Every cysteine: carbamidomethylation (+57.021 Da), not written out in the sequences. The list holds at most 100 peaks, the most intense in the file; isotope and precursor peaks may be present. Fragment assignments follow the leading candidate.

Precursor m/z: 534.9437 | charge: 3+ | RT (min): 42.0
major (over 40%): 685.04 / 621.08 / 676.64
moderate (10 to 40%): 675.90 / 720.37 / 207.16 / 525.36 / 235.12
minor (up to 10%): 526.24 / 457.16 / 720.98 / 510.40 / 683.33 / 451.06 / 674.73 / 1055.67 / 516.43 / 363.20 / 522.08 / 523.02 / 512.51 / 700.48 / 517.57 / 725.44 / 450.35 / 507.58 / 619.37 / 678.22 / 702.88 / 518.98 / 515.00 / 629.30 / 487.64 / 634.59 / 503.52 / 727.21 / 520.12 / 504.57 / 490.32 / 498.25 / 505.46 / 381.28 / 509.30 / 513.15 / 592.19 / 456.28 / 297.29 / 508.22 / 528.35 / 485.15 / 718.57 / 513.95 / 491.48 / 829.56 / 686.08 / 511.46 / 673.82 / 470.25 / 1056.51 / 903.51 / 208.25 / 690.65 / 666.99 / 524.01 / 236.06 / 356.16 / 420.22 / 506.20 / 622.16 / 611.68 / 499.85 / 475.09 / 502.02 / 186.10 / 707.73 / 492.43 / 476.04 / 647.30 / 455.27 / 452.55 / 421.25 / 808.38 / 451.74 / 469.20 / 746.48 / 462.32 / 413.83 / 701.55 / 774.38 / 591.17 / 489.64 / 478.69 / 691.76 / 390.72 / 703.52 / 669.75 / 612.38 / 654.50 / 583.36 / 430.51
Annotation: 629.30: y(5); 685.04: b(12)++; 676.64: b(12)-H2O++; 457.16: b(12)+++ or y(12)-H2O+++; 621.08: y(11)++ or b(11)++
Top hit: KSFNSSPILHEESK
Chance of being right: 0.60
Could also be: none of these (0.40)
Measured neutral mass: 1601.809 Da

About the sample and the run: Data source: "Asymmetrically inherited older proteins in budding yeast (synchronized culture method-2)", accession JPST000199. Sampled organism(s): Saccharomyces cerevisiae. Recorded for this sample: run type: fraction series; material: mother cells; time: one synchronized cell cycle from virgin G1 cells; fraction: 5. Protease used: trypsin. Mass spectrometer: LTQ Orbitrap. The fragment scans are low resolution (about ±0.5 m/z).